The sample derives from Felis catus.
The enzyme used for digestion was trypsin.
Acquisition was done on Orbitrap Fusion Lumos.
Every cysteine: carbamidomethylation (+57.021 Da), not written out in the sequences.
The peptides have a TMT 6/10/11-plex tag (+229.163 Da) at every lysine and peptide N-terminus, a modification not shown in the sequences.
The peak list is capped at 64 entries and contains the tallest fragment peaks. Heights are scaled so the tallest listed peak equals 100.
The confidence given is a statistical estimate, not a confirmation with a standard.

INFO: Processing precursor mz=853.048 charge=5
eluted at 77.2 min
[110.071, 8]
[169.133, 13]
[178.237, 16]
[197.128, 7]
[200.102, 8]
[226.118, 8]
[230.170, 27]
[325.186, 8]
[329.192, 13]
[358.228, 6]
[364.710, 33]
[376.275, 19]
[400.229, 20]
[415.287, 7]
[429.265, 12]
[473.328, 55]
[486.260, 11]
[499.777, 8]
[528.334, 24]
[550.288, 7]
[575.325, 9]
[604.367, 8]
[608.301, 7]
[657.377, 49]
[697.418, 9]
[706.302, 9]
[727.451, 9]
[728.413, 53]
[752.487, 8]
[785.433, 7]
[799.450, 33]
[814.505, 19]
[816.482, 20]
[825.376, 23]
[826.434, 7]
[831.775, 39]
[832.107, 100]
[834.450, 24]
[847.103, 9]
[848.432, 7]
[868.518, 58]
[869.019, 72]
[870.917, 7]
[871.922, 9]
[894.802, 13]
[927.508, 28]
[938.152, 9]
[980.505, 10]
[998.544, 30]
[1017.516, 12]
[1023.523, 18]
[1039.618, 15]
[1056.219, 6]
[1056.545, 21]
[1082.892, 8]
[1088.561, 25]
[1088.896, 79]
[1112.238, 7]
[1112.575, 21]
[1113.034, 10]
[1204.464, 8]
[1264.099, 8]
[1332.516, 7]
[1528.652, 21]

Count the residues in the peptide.
It has 34 residues.

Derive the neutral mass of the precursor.
4260.204 Da, found by subtracting 1.00728 from the m/z and multiplying the difference by 5.

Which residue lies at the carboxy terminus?
The residue is lysine (K).

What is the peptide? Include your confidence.
QAVEAAQAPVQQEAEEGRDSSDPGQGKPQPLMPK (0.99)

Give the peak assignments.
230.170,cleaved tag
325.186,internal PVQ
358.228,b1
376.275,y1
429.265,b2
473.328,y2
528.334,b3
604.367,y3
657.377,b4
697.418,internal PGQGK
727.451,y9^2
728.413,b5
799.450,b6
814.505,y5
868.518,y12^2
869.019,y12^2 iso1
894.802,y21^3
927.508,b7
980.505,y23^3
998.544,b8
1039.618,y7
1056.219,y25^3
1056.545,y25^3 iso1
1088.561,y26^3
1088.896,y26^3 iso1
1112.238,y27^3
1112.575,y27^3 iso1

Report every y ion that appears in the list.
y1, y2, y3, y5, y7, y9, y12, y21, y23, y25, y26 and y27.

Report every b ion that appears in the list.
b1, b2, b3, b4, b5, b6, b7 and b8.